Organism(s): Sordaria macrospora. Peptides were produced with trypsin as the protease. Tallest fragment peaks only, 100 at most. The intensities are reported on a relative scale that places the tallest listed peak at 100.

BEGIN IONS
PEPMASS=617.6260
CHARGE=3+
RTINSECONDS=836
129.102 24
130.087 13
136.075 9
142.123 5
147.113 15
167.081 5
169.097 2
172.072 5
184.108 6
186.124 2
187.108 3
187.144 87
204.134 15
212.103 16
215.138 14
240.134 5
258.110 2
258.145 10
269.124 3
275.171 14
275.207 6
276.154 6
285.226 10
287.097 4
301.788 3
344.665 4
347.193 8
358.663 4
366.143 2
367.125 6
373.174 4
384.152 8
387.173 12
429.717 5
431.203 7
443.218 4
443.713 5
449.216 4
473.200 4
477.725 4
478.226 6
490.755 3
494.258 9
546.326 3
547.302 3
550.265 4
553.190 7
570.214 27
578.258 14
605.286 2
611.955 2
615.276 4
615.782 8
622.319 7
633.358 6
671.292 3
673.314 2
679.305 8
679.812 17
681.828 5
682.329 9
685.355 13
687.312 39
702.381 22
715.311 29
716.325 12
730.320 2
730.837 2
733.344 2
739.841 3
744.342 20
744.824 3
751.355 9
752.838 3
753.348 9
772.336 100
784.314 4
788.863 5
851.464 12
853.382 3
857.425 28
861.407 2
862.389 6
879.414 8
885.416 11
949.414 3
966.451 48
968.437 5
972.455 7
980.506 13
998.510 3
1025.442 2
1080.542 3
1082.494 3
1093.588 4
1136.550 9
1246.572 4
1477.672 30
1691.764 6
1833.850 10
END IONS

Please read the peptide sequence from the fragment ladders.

Precursor: m/z 617.6260; charge: 3+; neutral mass: 1849.856 Da.

y series (read from the C-terminus; start 19.018, water plus a proton):
y1 147.113: +128.095 = K
y2 276.154: +129.041 = E
y3 347.193: +71.039 = A
y4 494.258: +147.065 = F
y5 622.319: +128.061 = Q
y6 751.355: +129.036 = E
y7 879.414: +128.059 = Q
y8 966.451: +87.037 = S
y10 1136.550: +170.099 = maybe A + V, or G + L/I; order not shown
Intact peptide (MH+) less the final y ion: 714.31 = a gap that this step does not resolve

The b ions, taken from the N-terminus, build up from a proton (1.007):
b? 449.216: +448.209 = a gap that this step does not resolve
b? 578.258: +129.042 = E
b? 715.311: +137.053 = H
b? 772.336: +57.025 = G
b? 885.416: +113.080 = L/I
b? 972.455: +87.039 = S

Putting the steps together: [448.209 Da]EHGLSQEQFAEK. This is not a full sequence. Each L may be isoleucine.

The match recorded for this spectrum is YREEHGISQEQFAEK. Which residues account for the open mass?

YRE accounts for the 448.209 gap (calc. 448.207).
Its calculated mass is 1849.859 Da, and the precursor gives 1849.856.

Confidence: 0.99
Peak labels: 129.102 y1-H2O; 130.087 y1-NH3; 136.075 imm(Y); 147.113 y1; 258.145 y2-H2O; 276.154 y2; 347.193 y3; 431.203 b3-H2O; 443.218 b7++; 449.216 b3; 473.200 int SQEQ; 477.725 b8-H2O++; 478.226 b8-NH3++; 494.258 y4; 578.258 b4; 605.286 y5-NH3; 611.955 precursor-NH3+++; 615.276 b10++; 622.319 y5; 679.305 b11++; 715.311 b5; 733.344 y6-H2O; 744.342 b12-NH3++; 751.355 y6; 752.838 b12++; 772.336 b6; 857.425 a7; 861.407 y7-H2O; 862.389 y7-NH3; 879.414 y7; 885.416 b7; 949.414 y8-NH3; 966.451 y8; 972.455 b8; 1082.494 b9-H2O; 1136.550 y10